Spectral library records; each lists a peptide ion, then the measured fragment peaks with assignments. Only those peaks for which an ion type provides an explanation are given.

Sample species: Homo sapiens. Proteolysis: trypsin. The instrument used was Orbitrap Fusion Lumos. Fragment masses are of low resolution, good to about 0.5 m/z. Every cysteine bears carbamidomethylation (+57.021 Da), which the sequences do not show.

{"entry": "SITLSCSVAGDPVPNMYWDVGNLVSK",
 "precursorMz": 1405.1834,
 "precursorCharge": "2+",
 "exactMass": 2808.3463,
 "data": {"1523.7": [44, "y13 iso1"], "1522.7": [40, "y13"], "1312.8": [17, "y11 iso1"], "1311.7": [20, "y11"], "1305.3": [21, "y24 2+"], "1181.6": [17, "y10 iso1"], "1180.6": [53, "y10"], "1017.5": [21, "y9"], "901.4": [17, "b9-H2O"], "891.4": [17, "a9"], "832.6": [16, "y8 iso1"], "831.4": [44, "y8"], "731.3": [20, "b7-H2O"], "717.4": [26, "y7 iso1"], "716.5": [50, "y7"], "644.3": [18, "b6-H2O"], "618.3": [26, "y6 iso1"], "617.3": [67, "y6"], "599.3": [17, "y6-H2O"], "560.3": [25, "y5"], "502.3": [16, "b5"], "333.3": [20, "y3"], "284.2": [22, "b3-H2O"], "274.1": [100, "a3"], "234.2": [21, "y2"]}}
Match confidence: secure

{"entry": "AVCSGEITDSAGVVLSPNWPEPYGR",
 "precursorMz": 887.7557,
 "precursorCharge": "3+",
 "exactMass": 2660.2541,
 "data": {"1315.6": [22, "y11"], "1247.6": [19, "b13"], "1202.5": [54, "y10"], "1148.5": [30, "b12"], "1115.5": [86, "y9"], "1018.6": [20, "y8"], "1000.4": [19, "y8-H2O"], "904.4": [29, "y7"], "870.6": [36, "b18-H2O 2+"], "719.3": [52, "y6 iso1"], "718.3": [100, "y6"], "717.3": [25, "b7"], "658.3": [20, "y11 2+"], "615.4": [19, "b13-H2O 2+"], "604.3": [21, "b6 or y5-NH3"], "558.2": [27, "y9 2+"], "492.3": [61, "y4"], "475.3": [18, "b5 or y4-NH3"], "331.2": [22, "b3"], "175.1": [17, "y1"], "171.1": [25, "b2"], "159.0": [49, "imm(W)"], "136.1": [23, "imm(Y)"]}}
Match confidence: secure